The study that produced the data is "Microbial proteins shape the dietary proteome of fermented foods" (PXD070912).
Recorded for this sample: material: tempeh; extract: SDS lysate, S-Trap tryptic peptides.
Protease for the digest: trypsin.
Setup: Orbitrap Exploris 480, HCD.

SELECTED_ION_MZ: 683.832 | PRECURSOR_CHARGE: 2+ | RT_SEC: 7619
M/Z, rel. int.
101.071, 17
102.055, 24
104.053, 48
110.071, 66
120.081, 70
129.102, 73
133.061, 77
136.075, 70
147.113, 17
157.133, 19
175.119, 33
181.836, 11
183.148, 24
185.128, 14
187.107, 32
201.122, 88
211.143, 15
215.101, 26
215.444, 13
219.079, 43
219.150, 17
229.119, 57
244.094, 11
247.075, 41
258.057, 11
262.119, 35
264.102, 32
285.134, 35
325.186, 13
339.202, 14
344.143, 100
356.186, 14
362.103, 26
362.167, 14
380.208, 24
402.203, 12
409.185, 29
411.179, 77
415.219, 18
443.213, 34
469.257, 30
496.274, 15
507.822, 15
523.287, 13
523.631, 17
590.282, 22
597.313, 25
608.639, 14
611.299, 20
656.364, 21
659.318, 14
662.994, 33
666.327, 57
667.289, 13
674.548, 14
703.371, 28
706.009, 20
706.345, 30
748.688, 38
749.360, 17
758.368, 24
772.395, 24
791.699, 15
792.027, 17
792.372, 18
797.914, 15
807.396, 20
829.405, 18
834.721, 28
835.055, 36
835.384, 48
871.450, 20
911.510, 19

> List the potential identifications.
DLDVFLSVVDMN (firm, 99%)

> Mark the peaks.
104.053 immonium M
120.081 immonium F
133.061 y1
201.122 a2
229.119 b2
247.075 y2-NH3
264.102 y2
344.143 b3
362.103 y3-NH3
415.219 a4
443.213 b4
590.282 b5
703.371 b6
772.395 b7-H2O
871.450 b8-H2O

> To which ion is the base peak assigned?
The signal at m/z 344.143 corresponds to b3, namely the first 3 residues (DLD), charge 1+.